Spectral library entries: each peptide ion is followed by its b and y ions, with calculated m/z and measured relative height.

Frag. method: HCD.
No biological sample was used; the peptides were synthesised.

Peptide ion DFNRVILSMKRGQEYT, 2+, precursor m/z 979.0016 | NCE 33
120.066 2 y1
263.103 6 b2
377.146 3 b3
533.247 14 b4
632.315 5 b5
680.880 15 b11++
709.390 5 b12++
745.399 9 b6
753.353 4 y6
773.420 4 b13++
790.932 3 y13++
837.941 27 b14++
847.954 5 y14++
858.483 11 b7
881.448 4 y7
919.473 10 b15++
921.488 100 y15++
1012.488 4 y8
1076.556 8 b9
1099.520 11 y9
1204.651 6 b10
1212.604 11 y10
1325.688 11 y11
1424.757 9 y12

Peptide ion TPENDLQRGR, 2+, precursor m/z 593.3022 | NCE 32
175.119 26 y1
199.108 26 b2
232.140 24 y2
315.196 64 y5++
328.150 14 b3
372.709 10 y6++
388.242 5 y3
429.731 100 y7++
494.252 40 y8++
542.778 79 y9++
557.220 50 b5
629.384 64 y5
744.411 4 y6
858.454 5 y7
954.464 10 b8
987.497 9 y8
1011.485 4 b9

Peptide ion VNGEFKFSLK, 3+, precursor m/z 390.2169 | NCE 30
147.113 85 y1
214.119 12 b2
260.197 29 y2
271.140 4 b3
311.700 3 y5++
347.229 42 y3
385.234 49 y6++
449.755 2 y7++
478.266 80 y8++
494.297 100 y4
535.287 44 y9++
622.392 50 y5
769.461 72 y6
898.503 14 y7
955.525 23 y8

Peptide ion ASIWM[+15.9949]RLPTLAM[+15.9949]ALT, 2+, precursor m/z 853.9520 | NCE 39
120.066 25 y1
159.076 36 b2
233.150 27 y2
272.160 20 b3
437.734 22 b7++
458.240 31 b4
536.784 66 b9++
593.326 44 b10++
628.845 24 b11++
761.376 96 b6
874.460 100 b7
1072.561 57 b9
1185.645 44 b10
1256.682 51 b11

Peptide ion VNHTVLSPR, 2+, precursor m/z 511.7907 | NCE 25
175.119 1 y1
214.119 8 b2
272.172 5 y2
276.150 6 b5++
351.178 24 b3
359.204 12 y3
405.235 100 y7++
452.225 12 b4
462.257 36 y8++
472.288 21 y4
551.294 7 b5
571.356 26 y5
664.378 5 b6
672.404 51 y6
751.410 2 b7
809.463 18 y7

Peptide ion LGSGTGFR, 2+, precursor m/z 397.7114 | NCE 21
171.113 46 b2
175.119 5 y1
258.145 11 b3
312.659 11 y6++
379.209 15 y3
480.257 15 y4
537.278 21 y5
624.310 77 y6
681.331 100 y7

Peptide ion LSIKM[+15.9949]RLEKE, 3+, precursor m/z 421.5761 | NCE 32
148.060 43 y1
201.123 44 b2
276.155 37 y2
337.695 2 y5++
373.223 2 b6++
405.198 5 y3
411.213 5 y6++
475.260 78 y7++
494.286 7 b8++
518.282 3 y4
531.802 38 y8++
575.318 100 y9++
674.383 34 y5
745.439 3 b6
821.419 20 y6
949.514 26 y7

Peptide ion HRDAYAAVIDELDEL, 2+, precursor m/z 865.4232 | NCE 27
132.102 2 y1
261.145 6 y2
294.167 4 b2
376.171 7 y3
393.188 12 b7++
409.194 3 b3
442.722 34 b8++
480.231 4 b4
489.255 7 y4
499.264 12 b9++
556.778 52 b10++
618.298 5 y5
621.299 89 b11++
643.295 13 b5
677.841 26 b12++
714.332 16 b6
733.325 5 y6
735.355 100 b13++
785.369 34 b7
799.876 75 b14++
846.409 8 y7
884.437 70 b8
945.478 2 y8
997.521 50 b9
1016.515 1 y9
1112.548 26 b10
1241.591 26 b11
1354.675 14 b12
1469.702 15 b13
1592.780 1 y14
1598.745 2 b14

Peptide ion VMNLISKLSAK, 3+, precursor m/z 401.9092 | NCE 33
147.113 23 y1
218.150 13 y2
231.116 9 b2
305.182 40 y3
317.200 3 y6++
345.159 10 b3
373.742 7 y7++
418.266 28 y4
430.284 9 y8++
546.361 19 y5
552.826 6 y10++
633.393 100 y6
746.477 80 y7
859.561 28 y8
973.604 14 y9

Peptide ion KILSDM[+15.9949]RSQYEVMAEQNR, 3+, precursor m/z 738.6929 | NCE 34
175.119 100 y1
242.186 15 b2
355.270 13 b3
417.220 27 y3
546.263 13 y4
617.300 32 y5
829.375 67 y13++
899.429 19 b15++
930.404 31 y15++
986.946 90 y16++
1043.488 39 y17++

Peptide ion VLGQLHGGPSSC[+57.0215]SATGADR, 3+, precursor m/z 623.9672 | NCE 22
175.119 2 y1
213.160 21 b2
260.130 3 y5++
270.181 2 b3
290.146 1 y2
339.164 2 y7++
361.183 3 y3
398.240 2 b4
418.204 20 y4
419.180 7 y8++
430.243 1 b9++
462.696 5 y9++
473.759 3 b10++
517.275 5 b11++
519.252 38 y5
554.738 5 y11++
590.289 19 y6
597.290 10 b12++
611.759 3 y13++
640.806 8 b13++
648.383 2 b6
676.325 10 b14++
677.321 31 y7
680.289 6 y14++
726.849 9 b15++
736.831 5 y15++
762.426 3 b8
800.860 2 y16++
829.371 100 y17++
837.352 7 y8
885.913 18 y18++
924.384 4 y9
946.510 3 b10
1033.542 4 b11